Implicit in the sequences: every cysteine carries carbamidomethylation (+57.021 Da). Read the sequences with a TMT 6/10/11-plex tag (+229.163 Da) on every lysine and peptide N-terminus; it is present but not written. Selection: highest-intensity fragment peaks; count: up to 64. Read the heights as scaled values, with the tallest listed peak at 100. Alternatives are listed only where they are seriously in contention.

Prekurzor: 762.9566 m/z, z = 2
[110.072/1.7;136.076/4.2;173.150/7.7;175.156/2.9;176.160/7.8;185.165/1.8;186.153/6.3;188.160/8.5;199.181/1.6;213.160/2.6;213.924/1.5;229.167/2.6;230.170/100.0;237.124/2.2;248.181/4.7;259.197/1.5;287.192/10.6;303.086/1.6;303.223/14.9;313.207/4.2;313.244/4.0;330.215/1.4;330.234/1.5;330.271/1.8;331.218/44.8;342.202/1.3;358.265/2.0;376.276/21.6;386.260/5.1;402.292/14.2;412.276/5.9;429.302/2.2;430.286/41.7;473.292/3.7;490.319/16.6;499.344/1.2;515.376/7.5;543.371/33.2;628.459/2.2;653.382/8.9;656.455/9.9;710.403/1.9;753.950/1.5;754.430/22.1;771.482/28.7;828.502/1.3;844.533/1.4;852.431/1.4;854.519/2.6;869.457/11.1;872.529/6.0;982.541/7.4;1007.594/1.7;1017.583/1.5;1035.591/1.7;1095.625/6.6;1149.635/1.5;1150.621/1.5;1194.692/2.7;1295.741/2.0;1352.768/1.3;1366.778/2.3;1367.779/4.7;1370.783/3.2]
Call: TVLLDTYNK - 0.99
Modifications: only the fixed ones
Molecular formula: C64[13C]8H119N13[15N]2O20
Calculated monoisotopic mass: 1523.8965 Da
Bond coverage: 8 of 8
Protein's organism: Plasmodium falciparum
Measured neutral mass: 1523.899 Da
Interpreted peaks:
  376.276 y1
  490.319 y2
  653.382 y3
  754.430 y4
  869.457 y5
  982.541 y6
  1095.625 y7
  1194.692 y8
  331.218 b1
  430.286 b2
  543.371 b3
  656.455 b4
  771.482 b5
  872.529 b6
  1035.591 b7
  1149.635 b8
  358.265 y1-H2O
  473.292 y2-NH3
  852.431 y5-NH3
  412.276 b2-H2O
  854.519 b6-H2O
  1017.583 b7-H2O
  303.223 a1
  402.292 a2
  515.376 a3
  628.459 a4
  844.533 a6
  1007.594 a7
  753.950 precursor-H2O²⁺
  185.165 int(VL-CO)
  213.160 int(VL)
  342.202 int(LLD)
  136.076 immonium Y
  230.170 tag ion

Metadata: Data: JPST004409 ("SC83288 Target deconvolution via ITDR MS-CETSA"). Source organism: Plasmodium falciparum. Recorded for this sample: run type: fraction series; material: live cells; treatment: SC83288 dose series and vehicle (DMSO); thermal challenge temperature: 37 °C; TMT channels: 10-point SC83288 concentration range and DMSO; fraction: 8. Enzyme: trypsin. MS2 spectra: HCD, acquired on Q Exactive.